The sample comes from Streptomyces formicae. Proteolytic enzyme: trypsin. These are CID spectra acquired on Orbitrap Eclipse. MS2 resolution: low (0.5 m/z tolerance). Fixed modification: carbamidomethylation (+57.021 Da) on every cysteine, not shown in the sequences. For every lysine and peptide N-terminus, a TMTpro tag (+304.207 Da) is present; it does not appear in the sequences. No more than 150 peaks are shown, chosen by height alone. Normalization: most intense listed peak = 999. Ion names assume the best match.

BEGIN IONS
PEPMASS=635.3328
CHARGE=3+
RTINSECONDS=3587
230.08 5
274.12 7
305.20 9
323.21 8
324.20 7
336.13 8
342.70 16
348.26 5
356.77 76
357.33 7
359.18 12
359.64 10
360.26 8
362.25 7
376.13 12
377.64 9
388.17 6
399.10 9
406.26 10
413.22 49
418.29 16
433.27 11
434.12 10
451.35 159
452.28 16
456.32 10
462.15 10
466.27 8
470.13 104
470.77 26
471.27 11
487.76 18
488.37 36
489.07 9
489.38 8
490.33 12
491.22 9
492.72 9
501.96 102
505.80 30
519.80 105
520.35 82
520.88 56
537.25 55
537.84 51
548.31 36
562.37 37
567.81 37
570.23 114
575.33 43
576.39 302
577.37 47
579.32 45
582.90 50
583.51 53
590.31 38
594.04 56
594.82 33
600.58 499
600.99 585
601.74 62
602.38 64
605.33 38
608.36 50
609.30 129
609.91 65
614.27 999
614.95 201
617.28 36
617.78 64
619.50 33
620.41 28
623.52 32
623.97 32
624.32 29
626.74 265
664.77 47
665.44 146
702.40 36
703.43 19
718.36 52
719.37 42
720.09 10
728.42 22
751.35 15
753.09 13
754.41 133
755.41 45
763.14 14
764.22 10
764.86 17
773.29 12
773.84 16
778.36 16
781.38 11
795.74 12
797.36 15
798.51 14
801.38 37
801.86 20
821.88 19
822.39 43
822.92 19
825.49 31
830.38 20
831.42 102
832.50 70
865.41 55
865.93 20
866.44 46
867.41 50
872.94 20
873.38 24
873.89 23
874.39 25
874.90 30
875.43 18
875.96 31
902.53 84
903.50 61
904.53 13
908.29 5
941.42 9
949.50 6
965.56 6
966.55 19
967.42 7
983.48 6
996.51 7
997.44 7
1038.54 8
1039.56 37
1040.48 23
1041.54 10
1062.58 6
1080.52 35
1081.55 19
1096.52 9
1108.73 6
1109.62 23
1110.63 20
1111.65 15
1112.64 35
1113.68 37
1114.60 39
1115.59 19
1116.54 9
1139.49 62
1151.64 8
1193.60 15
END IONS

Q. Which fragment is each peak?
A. b3 = 576.39; y7 = 831.42; b7++ = 501.96; y8 = 902.53; y9++ = 520.35; y7 isotope = 832.50; y8 isotope = 903.50; b5 = 718.36; b3 isotope = 577.37; y9 = 1039.56; y4 = 488.37; y6 = 702.40; y9 isotope = 1040.48; y6 isotope = 703.43

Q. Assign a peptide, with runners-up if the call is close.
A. GVDAAM(+15.99)HAELTELAR
Confidence: near certain, 99%

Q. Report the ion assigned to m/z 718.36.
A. Ion b5 is the peak at m/z 718.36: the first 5 residues (GVDAA), charge 1+.